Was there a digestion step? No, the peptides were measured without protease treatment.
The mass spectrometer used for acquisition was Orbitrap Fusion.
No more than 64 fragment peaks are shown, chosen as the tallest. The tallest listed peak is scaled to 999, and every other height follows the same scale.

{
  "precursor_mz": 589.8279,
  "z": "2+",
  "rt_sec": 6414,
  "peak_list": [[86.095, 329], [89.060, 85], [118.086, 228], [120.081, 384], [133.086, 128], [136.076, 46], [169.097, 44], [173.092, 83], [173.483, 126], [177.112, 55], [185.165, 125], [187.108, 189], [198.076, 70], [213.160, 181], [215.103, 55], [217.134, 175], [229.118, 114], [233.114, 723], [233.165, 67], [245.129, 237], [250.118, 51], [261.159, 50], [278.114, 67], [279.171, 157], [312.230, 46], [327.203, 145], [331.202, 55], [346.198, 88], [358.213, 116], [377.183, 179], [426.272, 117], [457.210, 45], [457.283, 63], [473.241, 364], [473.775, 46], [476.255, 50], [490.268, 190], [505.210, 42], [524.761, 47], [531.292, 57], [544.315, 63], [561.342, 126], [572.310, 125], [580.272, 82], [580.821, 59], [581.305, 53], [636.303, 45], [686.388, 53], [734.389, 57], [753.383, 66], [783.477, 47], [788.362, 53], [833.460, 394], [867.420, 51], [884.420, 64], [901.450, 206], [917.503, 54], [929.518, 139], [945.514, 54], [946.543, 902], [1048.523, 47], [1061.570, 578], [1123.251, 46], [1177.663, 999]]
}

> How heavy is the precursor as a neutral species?
1177.641 Da = 2 × (m/z − 1.00728).

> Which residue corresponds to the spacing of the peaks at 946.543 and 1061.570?
The two peaks differ by 115.027; this matches aspartate (D), residue mass 115.027.

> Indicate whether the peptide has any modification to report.
None.

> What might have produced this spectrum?
VLVNYPFIDV
Estimated confidence: almost certain, 99%

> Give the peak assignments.
118.086 is y1 | 233.114 is y2 | 346.198 is y3 | 753.383 is y6 | 867.420 is y7 | 213.160 is b2 | 312.230 is b3 | 426.272 is b4 | 686.388 is b6 | 833.460 is b7 | 946.543 is b8 | 1061.570 is b9 | 215.103 is y2-H2O | 572.310 is b5-NH3 | 929.518 is b8-NH3 | 185.165 is a2 | 580.821 is precursor-H2O++ | 217.134 is int. PF-CO | 229.118 is int. ID | 233.165 is int. FI-CO | 245.129 is int. PF | 250.118 is int. NY-CO | 261.159 is int. FI | 278.114 is int. NY | 327.203 is int. LVN | 358.213 is int. PFI | 377.183 is int. VNY | 473.241 is int. PFID | 490.268 is int. LVNY | 86.095 is imm L/I | 120.081 is imm F | 136.076 is imm Y

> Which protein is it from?
ETS domain-containing transcription factor ERF (ERF, P50548), residues 112 to 121.

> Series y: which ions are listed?
y1, y2, y3, y6 and y7.

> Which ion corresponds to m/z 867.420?
It is y7 at m/z 867.420: the last 7 residues (NYPFIDV), charge 1+.

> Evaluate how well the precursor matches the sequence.
The theoretical m/z is 589.8264, which gives an error of +2.5 ppm.